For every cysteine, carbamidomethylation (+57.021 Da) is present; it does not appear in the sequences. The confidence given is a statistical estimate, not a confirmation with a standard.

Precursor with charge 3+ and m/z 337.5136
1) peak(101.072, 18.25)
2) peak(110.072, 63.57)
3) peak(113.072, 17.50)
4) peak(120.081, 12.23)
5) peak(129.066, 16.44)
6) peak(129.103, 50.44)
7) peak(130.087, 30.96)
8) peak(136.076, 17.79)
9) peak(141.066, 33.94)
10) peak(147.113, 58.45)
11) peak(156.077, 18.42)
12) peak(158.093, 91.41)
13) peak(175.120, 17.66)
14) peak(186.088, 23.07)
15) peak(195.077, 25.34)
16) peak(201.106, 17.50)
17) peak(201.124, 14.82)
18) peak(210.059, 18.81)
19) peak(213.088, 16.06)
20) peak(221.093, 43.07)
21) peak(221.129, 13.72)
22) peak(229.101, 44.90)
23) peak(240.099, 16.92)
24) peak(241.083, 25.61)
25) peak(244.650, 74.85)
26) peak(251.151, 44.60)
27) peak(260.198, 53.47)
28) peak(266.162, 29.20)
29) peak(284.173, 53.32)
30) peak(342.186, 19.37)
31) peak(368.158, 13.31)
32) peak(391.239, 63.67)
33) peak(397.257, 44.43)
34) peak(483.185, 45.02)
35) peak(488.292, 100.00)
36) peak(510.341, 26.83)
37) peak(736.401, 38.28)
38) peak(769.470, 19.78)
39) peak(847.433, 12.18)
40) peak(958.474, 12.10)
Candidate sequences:
  QEQDLLHK - confident, 99%
Modifications: none
Elemental formula: C43H71N13O15
Calculated mass: 1009.5193 Da
Mass error: -0.3 ppm
Explained intensity: 38%
Cleavages seen: 4 of 7
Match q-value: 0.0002
From protein: Myb-binding protein 1A (Mybbp1a, Q7TPV4)
Location: 867-874
Residues the ladder does not order: Q1-D4
Ions assigned: 101.072 [a1], 110.072 [immonium H], 129.103 [y1-H2O], 130.087 [y1-NH3], 147.113 [y1], 240.099 [b2-H2O], 241.083 [b2-NH3], 266.162 [y2-H2O], 284.173 [y2], 368.158 [b3-H2O], 397.257 [y3], 483.185 [b4-H2O], 510.341 [y4], 736.401 [y6-NH3]

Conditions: Sample species: Mus musculus. Digestion: trypsin. MS instrument: Q Exactive HF. Where isotope peaks gave a fragment's charge, it was converted to its singly charged m/z.